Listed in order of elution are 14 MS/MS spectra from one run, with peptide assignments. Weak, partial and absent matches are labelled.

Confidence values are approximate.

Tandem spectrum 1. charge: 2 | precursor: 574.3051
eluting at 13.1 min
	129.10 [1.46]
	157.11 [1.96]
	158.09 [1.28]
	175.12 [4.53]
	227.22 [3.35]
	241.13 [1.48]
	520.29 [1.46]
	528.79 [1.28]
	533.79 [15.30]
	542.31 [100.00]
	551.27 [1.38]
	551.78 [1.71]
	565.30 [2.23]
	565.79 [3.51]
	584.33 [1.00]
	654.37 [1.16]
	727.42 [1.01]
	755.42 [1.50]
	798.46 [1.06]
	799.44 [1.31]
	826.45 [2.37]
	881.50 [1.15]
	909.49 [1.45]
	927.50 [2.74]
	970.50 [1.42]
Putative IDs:
- RQQQLTAM[Oxidation]R (90%)
Identified fragments:
542.31 prec-CH4SO^2
175.12 y1
565.79 prec-NH3^2
927.50 y8-CH4SO
826.45 b7
565.30 prec-H2O^2
157.11 y1-H2O
755.42 b6
909.49 b8-CH4SO
799.44 y7-CH4SO
158.09 y1-NH3
654.37 b5
798.46 a7
727.42 a6

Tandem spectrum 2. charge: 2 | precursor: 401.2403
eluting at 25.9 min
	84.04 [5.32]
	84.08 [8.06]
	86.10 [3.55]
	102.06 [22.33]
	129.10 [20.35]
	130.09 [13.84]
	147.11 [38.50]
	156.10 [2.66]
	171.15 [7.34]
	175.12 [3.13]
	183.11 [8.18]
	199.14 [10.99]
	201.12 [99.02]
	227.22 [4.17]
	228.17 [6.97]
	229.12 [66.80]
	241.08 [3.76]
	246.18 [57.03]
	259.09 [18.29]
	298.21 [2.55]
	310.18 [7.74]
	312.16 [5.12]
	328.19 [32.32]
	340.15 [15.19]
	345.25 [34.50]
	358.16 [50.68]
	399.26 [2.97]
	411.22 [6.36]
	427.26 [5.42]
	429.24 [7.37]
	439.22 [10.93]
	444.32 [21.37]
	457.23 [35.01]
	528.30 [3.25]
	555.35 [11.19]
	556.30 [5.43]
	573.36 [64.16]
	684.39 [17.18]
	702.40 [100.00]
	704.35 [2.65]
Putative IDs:
- VEEVVVK (99%)
Identified fragments:
702.40 y6
201.12 a2
229.12 b2
573.36 y5
246.18 y2
358.16 b3
147.11 y1
457.23 b4
345.25 y3
328.19 int(EVV)
102.06 E immonium
444.32 y4
129.10 y1-H2O
259.09 int(EE)
684.39 y6-H2O
340.15 b3-H2O
130.09 y1-NH3
555.35 y5-H2O
199.14 int(VV)
439.22 b4-H2O
84.08 K-NH3 immonium
310.18 int(EVV-H2O)
429.24 a4
171.15 int(VV-CO)
228.17 y2-H2O
556.30 b5
427.26 int(EVVV)
84.04 E-H2O immonium
241.08 int(EE-H2O)
528.30 a5
298.21 int(VVV)

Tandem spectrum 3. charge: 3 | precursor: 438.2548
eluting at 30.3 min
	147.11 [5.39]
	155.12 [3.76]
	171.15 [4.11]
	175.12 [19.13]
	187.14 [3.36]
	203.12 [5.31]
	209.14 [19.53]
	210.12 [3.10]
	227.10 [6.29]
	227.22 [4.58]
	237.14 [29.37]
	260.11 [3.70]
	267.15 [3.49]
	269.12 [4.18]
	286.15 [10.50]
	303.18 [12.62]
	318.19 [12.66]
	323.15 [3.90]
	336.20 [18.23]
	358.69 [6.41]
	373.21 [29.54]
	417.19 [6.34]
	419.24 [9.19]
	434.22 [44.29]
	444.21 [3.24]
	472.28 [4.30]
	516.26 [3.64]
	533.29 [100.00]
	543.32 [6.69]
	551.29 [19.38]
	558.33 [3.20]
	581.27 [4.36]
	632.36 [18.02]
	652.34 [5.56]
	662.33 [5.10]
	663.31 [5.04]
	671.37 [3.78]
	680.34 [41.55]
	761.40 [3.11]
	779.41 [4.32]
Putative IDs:
- VKVESQVAVPEK (90%)
Identified fragments:
373.21 y3
543.32 b5
147.11 y1
472.28 y4
671.37 b6
155.12 b3-H2O^2
Likely co-fragmented peptide: HVVTNEVVMQR, 3+, precursor 437.90. Ions: y1 175.12, b2 237.14, y2 303.18, b3 336.20, y3 434.22, y4 533.29, b5 551.29, y5 632.36, b6 680.34, y6 761.40, b7 779.41

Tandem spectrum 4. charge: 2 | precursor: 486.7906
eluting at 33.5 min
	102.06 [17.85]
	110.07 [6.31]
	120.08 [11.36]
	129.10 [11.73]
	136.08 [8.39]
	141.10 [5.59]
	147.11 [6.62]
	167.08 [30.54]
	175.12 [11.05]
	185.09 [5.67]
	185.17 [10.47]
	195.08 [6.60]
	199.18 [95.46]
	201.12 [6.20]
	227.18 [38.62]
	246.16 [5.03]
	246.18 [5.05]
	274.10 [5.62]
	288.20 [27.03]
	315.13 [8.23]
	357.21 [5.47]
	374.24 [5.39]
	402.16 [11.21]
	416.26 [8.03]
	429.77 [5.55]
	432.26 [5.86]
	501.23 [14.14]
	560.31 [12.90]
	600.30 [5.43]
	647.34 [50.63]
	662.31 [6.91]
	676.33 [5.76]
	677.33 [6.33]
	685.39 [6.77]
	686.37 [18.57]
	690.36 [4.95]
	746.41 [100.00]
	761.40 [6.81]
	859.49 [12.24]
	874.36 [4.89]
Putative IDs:
- IIVSGEQVK (99%)
Identified fragments:
746.41 y7
199.18 a2
647.34 y6
227.18 b2
102.06 E immonium
560.31 y5
859.49 y8
129.10 y1-H2O
402.16 int(SGEQ)
315.13 int(GEQ)
147.11 y1
274.10 int(SGE)
357.21 y3-NH3
374.24 y3
246.18 y2

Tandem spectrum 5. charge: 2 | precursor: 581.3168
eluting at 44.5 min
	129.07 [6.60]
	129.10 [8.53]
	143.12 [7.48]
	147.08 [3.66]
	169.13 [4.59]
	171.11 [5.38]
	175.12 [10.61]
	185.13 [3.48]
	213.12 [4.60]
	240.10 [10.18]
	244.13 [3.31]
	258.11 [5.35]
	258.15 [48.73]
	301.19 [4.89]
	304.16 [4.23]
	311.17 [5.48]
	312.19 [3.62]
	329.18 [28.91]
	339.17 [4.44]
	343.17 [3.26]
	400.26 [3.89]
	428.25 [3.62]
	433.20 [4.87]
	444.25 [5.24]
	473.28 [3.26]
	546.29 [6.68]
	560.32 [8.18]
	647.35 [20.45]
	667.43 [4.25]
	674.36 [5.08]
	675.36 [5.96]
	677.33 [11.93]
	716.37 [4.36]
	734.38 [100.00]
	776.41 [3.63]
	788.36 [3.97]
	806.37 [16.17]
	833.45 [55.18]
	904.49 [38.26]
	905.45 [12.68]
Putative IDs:
- SGLAVSSSLNAR (99%)
Identified fragments:
734.38 y7
833.45 y8
258.15 b3
904.49 y9
329.18 b4
647.35 y6
175.12 y1
560.32 y5
143.12 int(GL-CO)
311.17 b4-H2O
171.11 int(GL)
301.19 a4
716.37 y7-H2O
400.26 a5
428.25 b5
185.13 int(LA)
473.28 y4
343.17 y3-NH3

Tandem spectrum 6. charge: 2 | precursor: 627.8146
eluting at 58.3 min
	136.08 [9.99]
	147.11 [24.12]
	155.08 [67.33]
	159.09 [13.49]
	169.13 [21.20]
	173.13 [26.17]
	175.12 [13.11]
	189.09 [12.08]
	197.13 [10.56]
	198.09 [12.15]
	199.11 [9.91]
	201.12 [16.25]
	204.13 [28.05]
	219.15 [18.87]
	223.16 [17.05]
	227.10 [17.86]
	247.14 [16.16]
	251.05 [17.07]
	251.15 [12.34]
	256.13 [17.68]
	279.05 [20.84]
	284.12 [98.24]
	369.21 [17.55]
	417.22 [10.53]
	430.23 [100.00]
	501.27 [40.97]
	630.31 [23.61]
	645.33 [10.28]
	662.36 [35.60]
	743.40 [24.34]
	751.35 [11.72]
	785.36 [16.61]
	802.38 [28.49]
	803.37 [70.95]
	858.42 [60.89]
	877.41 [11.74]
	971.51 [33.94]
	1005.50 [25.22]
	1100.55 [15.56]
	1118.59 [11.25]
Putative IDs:
- GPEIDIEAPEGK (99%)
Identified fragments:
430.23 y4
284.12 b3
155.08 b2
858.42 y8
501.27 y5
971.51 y9
204.13 y2
743.40 y7
147.11 y1
630.31 y6
227.10 int(PE)
256.13 a3
1100.55 y10
199.11 int(PE-CO)

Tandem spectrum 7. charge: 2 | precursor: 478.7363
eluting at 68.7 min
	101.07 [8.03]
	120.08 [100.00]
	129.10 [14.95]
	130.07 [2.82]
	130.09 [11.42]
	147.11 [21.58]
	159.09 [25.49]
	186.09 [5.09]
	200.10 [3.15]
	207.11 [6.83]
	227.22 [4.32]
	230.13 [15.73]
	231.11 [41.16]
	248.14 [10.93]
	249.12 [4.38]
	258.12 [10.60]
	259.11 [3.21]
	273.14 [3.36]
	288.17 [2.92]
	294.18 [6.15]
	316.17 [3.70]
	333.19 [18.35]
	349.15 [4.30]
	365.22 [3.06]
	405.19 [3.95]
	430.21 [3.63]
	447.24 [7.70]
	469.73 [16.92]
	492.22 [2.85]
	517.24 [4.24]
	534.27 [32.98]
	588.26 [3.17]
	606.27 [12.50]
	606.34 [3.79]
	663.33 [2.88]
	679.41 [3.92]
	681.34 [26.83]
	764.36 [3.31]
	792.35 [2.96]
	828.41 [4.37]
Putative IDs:
- QFFSNWK (99%)
Identified fragments:
120.08 F immonium
534.27 y4
681.34 y5
159.09 W immonium
147.11 y1
333.19 y2
469.73 prec-H2O^2
129.10 y1-H2O
606.27 b5-H2O
130.09 y1-NH3
248.14 a2
258.12 b2-H2O
101.07 a1
447.24 y3
828.41 y6
349.15 int(FSN)
517.24 y4-NH3
405.19 b3-H2O
316.17 y2-NH3
430.21 y3-NH3
259.11 b2-NH3
792.35 b6-H2O
663.33 y5-H2O
492.22 b4-H2O

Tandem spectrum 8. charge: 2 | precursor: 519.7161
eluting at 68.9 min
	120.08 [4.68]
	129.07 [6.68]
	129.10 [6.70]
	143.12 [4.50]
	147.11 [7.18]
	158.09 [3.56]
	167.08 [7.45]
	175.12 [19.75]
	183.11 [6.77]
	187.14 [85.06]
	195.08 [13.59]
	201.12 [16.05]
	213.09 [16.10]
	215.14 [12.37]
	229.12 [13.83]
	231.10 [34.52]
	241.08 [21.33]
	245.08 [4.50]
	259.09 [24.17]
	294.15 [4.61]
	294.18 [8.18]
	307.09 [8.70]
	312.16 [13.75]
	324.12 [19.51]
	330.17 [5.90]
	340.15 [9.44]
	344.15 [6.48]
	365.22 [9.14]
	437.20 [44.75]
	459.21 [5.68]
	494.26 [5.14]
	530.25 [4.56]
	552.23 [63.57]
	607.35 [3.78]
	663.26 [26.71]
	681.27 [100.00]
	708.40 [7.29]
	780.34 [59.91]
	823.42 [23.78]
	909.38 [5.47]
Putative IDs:
- EEVEDLC[+45.9877]R (90%)
Identified fragments:
681.27 y5
552.23 y4
780.34 y6
437.20 y3
231.10 a2
663.26 y5-H2O
259.09 b2
241.08 b2-H2O
175.12 y1
324.12 y2
201.12 int(EV-CO)
229.12 int(EV)
340.15 b3-H2O
307.09 y2-NH3
344.15 int(VED)
330.17 a3
909.38 y7
245.08 int(ED)
158.09 y1-NH3
Likely co-fragmented peptide: TLDTLEAFK, 2+, precursor 519.28. Ions: y1 147.11, b2 215.14, y2 294.18, y3 365.22, y4 494.26, y5 607.35, y6 708.40, y7 823.42

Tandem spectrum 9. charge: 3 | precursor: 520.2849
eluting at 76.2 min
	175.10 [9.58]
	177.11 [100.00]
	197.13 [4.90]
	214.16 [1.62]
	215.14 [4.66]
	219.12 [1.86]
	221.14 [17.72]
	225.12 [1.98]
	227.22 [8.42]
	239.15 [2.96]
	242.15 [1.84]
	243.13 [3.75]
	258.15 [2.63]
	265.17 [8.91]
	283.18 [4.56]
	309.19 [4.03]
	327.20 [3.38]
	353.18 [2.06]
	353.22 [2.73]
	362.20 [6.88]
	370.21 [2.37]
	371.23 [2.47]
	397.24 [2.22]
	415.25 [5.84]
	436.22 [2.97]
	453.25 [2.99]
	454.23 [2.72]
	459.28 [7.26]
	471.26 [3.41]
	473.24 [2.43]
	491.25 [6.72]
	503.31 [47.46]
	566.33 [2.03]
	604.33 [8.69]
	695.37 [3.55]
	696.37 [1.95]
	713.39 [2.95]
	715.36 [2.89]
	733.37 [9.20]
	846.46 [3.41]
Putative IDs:
- QIQTLEIELESQK (99%)
Identified fragments:
733.37 y6
604.33 y5
362.20 y3
491.25 y4
695.37 b6-H2O
471.26 b4
846.46 y7
453.25 b4-H2O
713.39 b6
715.36 y6-H2O
454.23 b4-NH3
258.15 y2-NH3
473.24 y4-H2O
370.21 b3
353.18 b3-NH3
566.33 b5-H2O
225.12 b2-NH3
242.15 b2
214.16 a2

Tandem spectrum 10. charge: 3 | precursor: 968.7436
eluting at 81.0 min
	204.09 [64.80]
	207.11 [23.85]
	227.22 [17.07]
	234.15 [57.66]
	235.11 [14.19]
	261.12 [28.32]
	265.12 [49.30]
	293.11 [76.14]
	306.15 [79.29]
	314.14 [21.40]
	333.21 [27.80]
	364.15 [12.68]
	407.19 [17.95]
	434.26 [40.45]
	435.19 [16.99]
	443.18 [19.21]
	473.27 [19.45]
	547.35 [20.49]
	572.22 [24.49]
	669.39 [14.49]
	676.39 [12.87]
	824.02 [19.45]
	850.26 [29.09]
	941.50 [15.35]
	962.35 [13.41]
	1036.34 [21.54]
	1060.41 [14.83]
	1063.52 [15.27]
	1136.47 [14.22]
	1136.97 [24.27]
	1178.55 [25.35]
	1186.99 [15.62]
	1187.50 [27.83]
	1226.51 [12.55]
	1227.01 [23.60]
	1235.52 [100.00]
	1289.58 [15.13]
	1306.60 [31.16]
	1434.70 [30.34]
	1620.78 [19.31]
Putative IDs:
- AAYEPTDEEC[+45.9877]EWKQDEEEELTVSK (90%)
Identified fragments:
1235.52 y20^2
306.15 b3
293.11 int(YE)
234.15 y2
265.12 int(YE-CO)
434.26 y4
1306.60 y11
1434.70 y12
1187.50 y19^2 13C
333.21 y3
1178.55 y10
572.22 int(PTDEE)
1136.97 y18^2 13C
207.11 int(AY-CO)
1227.01 y20-NH3^2
314.14 int(PTD)
547.35 y5
1620.78 y13
443.18 int(EPTD)
407.19 a4
435.19 b4
1186.99 y19^2
1063.52 y9
1289.58 y11-NH3
1136.47 y18^2
235.11 int(AY)
676.39 y6
364.15 int(AYE)
1226.51 y20-H2O^2

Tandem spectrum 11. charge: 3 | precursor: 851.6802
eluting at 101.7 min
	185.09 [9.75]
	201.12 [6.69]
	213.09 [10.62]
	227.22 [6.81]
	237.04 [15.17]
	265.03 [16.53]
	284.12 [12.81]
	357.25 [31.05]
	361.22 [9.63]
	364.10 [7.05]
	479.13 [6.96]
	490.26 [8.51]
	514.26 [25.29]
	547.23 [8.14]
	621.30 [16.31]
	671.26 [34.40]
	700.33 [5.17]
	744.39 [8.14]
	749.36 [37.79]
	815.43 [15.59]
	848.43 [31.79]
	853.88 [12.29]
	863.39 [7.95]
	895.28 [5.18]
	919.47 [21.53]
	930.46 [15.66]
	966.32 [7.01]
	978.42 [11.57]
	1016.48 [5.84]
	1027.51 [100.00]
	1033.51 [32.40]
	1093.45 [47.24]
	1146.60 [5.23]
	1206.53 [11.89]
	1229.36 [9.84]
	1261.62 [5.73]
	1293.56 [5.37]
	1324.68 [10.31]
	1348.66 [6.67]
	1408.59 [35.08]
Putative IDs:
- DC[+45.9877]VDATDEANC[+45.9877]PSIPDASNADPLK (90%)
Identified fragments:
1027.51 y10
357.25 y3
514.26 y10^2
265.03 b2
930.46 y9
815.43 y8
237.04 a2
284.12 int(PDA)
213.09 int(PD)
1324.68 y13
1229.36 b11
185.09 int(PS)
744.39 y7
364.10 b3
966.32 b9
479.13 b4
201.12 int(SI)
895.28 b8
Likely co-fragmented peptide: DALRDEYDDLSDLNAVQMESVR, 3+, precursor 852.06. Ions: y3 361.22, y4 490.26, y5 621.30, b6 700.33, y6 749.36, y7 848.43, b7 863.39, y8 919.47, b8 978.42, y9 1033.51, b9 1093.45, y10 1146.60, b10 1206.53, y11 1261.62, b11 1293.56, y12 1348.66, b12 1408.59

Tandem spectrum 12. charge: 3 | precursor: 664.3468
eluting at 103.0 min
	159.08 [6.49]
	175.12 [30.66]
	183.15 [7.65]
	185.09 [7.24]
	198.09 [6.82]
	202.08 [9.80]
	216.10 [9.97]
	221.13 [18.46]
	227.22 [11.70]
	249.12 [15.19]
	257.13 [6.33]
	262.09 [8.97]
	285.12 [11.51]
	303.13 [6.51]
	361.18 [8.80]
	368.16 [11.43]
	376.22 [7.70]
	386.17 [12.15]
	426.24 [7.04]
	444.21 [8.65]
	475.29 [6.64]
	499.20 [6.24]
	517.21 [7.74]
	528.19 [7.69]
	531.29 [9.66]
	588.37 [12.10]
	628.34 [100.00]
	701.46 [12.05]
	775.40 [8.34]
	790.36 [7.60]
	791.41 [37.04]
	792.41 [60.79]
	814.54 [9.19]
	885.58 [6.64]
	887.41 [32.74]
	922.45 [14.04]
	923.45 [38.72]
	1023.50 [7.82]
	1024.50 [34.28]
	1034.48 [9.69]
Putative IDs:
- TFLAPISQVFPAEDDVNK (60%)
Identified fragments:
887.41 y8
221.13 a2
249.12 b2
1034.48 y9
444.21 y8^2
790.36 y7
Likely co-fragmented peptide: NM[Oxidation]ITGTSQADAALLIVSAAK, 3+, precursor 664.35. Ions: b2 262.09, y4 376.22, y5 475.29, y6 588.37, y7 701.46, y8 814.54, y9 885.58

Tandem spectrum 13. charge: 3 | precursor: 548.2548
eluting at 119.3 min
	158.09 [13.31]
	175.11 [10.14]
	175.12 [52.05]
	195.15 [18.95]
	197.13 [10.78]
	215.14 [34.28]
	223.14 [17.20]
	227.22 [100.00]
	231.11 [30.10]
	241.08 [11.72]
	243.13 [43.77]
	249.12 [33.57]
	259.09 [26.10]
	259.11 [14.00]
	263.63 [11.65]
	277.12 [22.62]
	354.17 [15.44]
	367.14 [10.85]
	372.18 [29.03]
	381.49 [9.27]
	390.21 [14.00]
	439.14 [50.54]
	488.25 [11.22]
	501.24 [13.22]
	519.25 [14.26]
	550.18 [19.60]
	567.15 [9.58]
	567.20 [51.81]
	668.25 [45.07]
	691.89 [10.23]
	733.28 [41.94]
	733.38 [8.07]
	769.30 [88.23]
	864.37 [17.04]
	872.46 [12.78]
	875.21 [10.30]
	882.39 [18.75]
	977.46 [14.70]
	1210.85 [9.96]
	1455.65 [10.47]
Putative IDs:
- EFLEELLTTQC[+45.9877]DR (90%)
Identified fragments:
769.30 y6
175.12 y1
567.20 y4
439.14 y3
668.25 y5
243.13 int(LE)
215.14 int(LT)
249.12 a2
372.18 int(LEE)
259.09 int(EE)
277.12 b2
550.18 y4-NH3
882.39 y7
864.37 y7-H2O
354.17 int(LEE-H2O)
977.46 y8-H2O
519.25 b4
259.11 b2-H2O
390.21 b3
158.09 y1-NH3
501.24 b4-H2O
241.08 int(EE-H2O)
197.13 int(LT-H2O)

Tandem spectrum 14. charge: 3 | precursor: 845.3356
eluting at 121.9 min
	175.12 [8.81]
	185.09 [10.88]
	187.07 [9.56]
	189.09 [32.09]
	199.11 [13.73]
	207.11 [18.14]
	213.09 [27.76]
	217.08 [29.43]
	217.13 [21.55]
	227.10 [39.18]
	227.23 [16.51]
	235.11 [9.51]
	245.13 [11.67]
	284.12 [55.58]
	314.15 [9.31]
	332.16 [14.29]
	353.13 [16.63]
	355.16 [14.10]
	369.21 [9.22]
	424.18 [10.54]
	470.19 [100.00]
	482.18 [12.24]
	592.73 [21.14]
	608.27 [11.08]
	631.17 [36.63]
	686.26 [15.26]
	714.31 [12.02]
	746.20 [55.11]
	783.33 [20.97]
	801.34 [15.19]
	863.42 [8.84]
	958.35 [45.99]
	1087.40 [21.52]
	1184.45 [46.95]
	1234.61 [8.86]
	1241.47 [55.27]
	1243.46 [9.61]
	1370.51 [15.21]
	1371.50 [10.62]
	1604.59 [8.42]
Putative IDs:
- SEPDAADPFSFEGPEIVDC[+45.9877]EGC[+45.9877]K (90%)
Identified fragments:
470.19 int(PDAAD)
284.12 int(PDA)
1241.47 y11
746.20 y6
1184.45 y10
958.35 y8
227.10 int(EP)
631.17 y5
189.09 a2
217.08 b2
213.09 int(PD)
217.13 int(PF-CO)
1087.40 y9
592.73 y10^2
207.11 int(FS-CO)
353.13 y3
686.26 b7
1370.51 y12
332.16 int(PFS)
355.16 int(PDAA)
199.11 int(EP-CO)
482.18 y4
245.13 int(PF)
608.27 int(PFSFE)
185.09 int(PD-CO)
187.07 int(DA)
235.11 int(FS)
314.15 int(PFS-H2O)

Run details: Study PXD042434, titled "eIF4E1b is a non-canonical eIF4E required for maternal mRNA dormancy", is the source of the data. Organism(s): Danio rerio. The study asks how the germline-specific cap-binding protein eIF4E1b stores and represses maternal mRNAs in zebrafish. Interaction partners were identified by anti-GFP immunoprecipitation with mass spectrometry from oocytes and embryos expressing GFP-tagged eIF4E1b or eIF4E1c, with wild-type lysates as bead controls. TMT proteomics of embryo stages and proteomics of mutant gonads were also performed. Anti-GFP agarose immunoprecipitation from oocyte or embryo lysates, on-bead tryptic digestion; nanoLC (PepMap C18, 120 min gradient) on Orbitrap Exploris 480 or Orbitrap Eclipse with FAIMS, data-dependent acquisition. Proteins were subjected to digestion with trypsin. Fragmentation | HCD.